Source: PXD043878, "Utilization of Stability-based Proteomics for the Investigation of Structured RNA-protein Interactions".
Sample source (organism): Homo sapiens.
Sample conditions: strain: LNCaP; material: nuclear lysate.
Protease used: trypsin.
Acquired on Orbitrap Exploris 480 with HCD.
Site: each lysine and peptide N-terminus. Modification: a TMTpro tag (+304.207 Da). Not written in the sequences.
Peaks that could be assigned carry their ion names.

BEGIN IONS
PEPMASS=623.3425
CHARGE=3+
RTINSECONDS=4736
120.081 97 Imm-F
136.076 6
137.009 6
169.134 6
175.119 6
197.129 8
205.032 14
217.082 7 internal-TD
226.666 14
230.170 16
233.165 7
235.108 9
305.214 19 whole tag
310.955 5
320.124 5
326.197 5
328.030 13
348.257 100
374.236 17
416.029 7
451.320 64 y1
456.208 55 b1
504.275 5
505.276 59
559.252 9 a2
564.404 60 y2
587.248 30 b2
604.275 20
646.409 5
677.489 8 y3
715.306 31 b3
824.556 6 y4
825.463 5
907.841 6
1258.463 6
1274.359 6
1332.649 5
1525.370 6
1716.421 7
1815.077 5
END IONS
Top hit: C[+47.9847]MQLTDFILK
Match confidence: 0.90
Formula: C70[13C]14H140N14[15N]4O24S2
Precursor mass error: -1.3 ppm
Source protein: Large ribosomal subunit protein eL14 (RPL14, P50914)
Residues: 54-63
Order taken from the database: L4-D6